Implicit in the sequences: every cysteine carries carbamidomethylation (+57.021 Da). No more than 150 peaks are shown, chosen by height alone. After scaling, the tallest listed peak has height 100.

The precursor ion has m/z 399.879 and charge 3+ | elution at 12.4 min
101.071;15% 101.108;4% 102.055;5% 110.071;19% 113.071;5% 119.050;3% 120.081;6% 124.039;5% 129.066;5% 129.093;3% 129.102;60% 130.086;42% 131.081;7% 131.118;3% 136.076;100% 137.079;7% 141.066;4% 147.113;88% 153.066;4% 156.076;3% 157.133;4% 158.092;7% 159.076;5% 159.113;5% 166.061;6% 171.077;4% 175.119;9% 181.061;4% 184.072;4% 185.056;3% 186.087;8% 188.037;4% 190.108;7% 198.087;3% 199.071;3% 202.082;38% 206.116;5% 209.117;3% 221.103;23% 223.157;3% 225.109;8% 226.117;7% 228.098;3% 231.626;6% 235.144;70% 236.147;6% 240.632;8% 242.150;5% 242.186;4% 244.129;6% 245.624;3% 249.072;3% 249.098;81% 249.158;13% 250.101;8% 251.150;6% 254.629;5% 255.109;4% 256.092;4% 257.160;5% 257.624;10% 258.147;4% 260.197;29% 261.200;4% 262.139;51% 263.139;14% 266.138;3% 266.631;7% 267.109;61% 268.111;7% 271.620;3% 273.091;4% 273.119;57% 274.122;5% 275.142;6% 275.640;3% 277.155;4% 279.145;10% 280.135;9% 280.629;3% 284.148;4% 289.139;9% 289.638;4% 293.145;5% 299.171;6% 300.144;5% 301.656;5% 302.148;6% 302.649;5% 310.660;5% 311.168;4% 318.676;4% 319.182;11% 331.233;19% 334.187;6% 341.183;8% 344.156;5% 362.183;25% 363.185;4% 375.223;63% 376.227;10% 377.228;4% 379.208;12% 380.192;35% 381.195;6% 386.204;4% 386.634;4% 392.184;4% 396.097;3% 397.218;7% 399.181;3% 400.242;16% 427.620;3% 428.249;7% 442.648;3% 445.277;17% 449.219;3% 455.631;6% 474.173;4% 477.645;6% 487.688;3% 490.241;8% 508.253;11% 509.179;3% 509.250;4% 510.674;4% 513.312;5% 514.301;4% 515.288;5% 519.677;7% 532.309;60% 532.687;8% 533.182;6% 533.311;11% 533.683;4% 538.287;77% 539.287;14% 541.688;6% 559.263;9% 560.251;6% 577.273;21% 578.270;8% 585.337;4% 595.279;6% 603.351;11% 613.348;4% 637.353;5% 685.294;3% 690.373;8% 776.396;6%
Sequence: EHIQSASNALK, probability 0.99
Molecular formula: C50H84N16O18
Calculated mass: 1196.6149 Da
Matched intensity: 45%
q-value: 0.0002
Protein match: Apolipoprotein B-100 (LOC106571178, A0A1S3M854)
Location: 2177-2187
Peak identities: 101.071 (immonium Q), 101.108 (immonium K), 102.055 (a1+), 110.071 (immonium H), 129.102 (y1-H2O+), 130.086 (y1-NH3+), 147.113 (y1+), 242.186 (y2-H2O+), 245.624 (b4-H2O++), 249.098 (b2-H2O+), 250.101 (b2-H2O+ 13C), 254.629 (b4++), 255.109 (int. ASN-H2O), 258.147 (y5-NH3++), 260.197 (y2+), 261.200 (y2+ 13C), 267.109 (b2+), 268.111 (b2+ 13C), 273.119 (int. ASN), 274.122 (int. ASN 13C), 289.139 (b5-H2O++), 289.638 (b5-H2O++ 13C), 299.171 (int. NAL), 331.233 (y3+), 344.156 (int. ASNA), 362.183 (b3-H2O+), 363.185 (b3-H2O+ 13C), 379.208 (int. HIQ), 380.192 (b3+), 381.195 (b3+ 13C), 386.204 (int. SNAL), 428.249 (y4-NH3+), 445.277 (y4+), 490.241 (b4-H2O+), 508.253 (b4+), 514.301 (y5-H2O+), 532.309 (y5+), 533.311 (y5+ 13C), 577.273 (b5-H2O+), 585.337 (y6-H2O+), 595.279 (b5+), 603.351 (y6+), 690.373 (y7+)

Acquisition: Sample from Salmo salar. The sample: material: blood serum. The enzyme used for digestion was trypsin. Recorded with HCD fragmentation (instrument: Q Exactive).